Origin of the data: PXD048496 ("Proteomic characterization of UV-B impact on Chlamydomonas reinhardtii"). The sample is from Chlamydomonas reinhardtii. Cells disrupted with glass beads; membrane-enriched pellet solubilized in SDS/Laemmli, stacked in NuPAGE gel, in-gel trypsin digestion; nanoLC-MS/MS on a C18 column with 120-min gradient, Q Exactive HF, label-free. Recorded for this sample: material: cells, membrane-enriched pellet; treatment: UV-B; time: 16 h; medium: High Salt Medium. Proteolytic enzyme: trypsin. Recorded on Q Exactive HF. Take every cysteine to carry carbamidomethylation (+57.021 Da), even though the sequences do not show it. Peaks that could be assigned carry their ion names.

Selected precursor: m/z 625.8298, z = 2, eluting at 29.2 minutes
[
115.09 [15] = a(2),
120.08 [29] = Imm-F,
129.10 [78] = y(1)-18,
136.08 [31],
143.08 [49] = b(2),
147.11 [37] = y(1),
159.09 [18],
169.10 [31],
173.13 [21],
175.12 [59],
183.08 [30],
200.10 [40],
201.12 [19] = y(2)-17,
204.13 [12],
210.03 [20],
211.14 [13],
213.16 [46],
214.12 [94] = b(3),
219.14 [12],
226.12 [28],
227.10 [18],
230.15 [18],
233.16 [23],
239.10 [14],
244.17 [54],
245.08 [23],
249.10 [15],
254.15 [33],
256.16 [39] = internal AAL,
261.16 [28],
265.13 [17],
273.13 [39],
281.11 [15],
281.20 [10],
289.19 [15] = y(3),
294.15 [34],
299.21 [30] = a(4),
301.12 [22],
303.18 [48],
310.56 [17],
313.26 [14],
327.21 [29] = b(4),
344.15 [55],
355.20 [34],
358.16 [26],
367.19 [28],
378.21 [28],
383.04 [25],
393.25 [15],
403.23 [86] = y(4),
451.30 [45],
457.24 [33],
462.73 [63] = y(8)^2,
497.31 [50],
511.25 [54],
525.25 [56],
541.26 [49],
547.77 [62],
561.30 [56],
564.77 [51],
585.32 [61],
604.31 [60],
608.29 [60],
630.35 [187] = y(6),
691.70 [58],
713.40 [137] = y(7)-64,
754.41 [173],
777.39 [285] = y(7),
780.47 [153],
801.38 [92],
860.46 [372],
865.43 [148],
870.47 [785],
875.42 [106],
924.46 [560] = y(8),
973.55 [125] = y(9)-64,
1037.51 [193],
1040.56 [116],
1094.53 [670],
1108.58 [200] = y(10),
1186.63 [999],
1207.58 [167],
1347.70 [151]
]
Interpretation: AAALFM(ox)NINAAK
Chance of being right: 99%
Chemical formula: C55H91N15O16S
Matched intensity: 26%
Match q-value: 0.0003
From protein: Uncharacterized protein (CHLRE_09g397200v5, A0A2K3DD34)
Location: 17-28
Organism: Chlamydomonas reinhardtii
Neutral mass: 1249.645 Da